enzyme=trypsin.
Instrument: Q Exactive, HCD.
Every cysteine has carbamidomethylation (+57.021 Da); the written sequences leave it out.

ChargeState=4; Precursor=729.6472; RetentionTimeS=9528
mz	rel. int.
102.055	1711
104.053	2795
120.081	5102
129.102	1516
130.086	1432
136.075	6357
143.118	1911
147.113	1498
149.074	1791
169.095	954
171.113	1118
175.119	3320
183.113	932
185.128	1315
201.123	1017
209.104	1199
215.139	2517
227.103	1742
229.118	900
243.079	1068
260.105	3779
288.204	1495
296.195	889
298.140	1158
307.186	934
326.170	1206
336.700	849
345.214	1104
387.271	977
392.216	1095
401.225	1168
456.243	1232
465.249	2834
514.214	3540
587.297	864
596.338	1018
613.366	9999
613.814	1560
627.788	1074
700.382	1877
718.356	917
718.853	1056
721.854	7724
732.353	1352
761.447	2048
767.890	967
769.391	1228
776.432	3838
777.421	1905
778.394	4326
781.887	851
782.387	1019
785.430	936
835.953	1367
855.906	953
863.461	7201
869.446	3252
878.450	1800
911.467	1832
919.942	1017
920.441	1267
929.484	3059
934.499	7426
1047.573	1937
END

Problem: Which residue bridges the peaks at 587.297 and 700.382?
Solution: The observed gap, 113.085, agrees with the residue mass of leucine or isoleucine (L/I), 113.084.

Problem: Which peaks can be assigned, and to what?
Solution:
175.119  y1 +R
288.204  y2 +L
387.271  y3 +V
613.366  y5 +PE
307.186  y5++
776.432  y6 +Y
863.461  y7 +S
934.499  y8 +A
1047.573  y9 +L
209.104  b2 +AH
587.297  b5 +QHL
700.382  b6 +L
401.225  b7++ +T
929.484  b8 +Q
465.249  b8++
613.814  b11++ +PAE
721.854  b13++ +TD
778.394  b14++ +L
878.450  b16++ +LS
596.338  y5-NH3
392.216  b7-H2O++
911.467  b8-H2O
456.243  b8-H2O++
769.391  b14-H2O++
869.446  b16-H2O++
169.095  internal PA
183.113  internal LS-H2O
185.128  internal LA
201.123  internal LS
215.139  internal LT
227.103  internal PE
229.118  internal DL
298.140  internal PAE
326.170  internal PEV
514.214  internal PAETD
102.055  immonium E
136.075  immonium Y

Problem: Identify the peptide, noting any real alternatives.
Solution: AHQHLLTQPAETDLLSLLASYPEVLR (firm, 99%)

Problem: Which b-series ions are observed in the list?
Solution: b2, b5, b6, b7, b8, b11, b13, b14 and b16.

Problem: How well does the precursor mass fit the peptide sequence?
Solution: Calculated m/z 729.6461 implies an error of +1.5 ppm.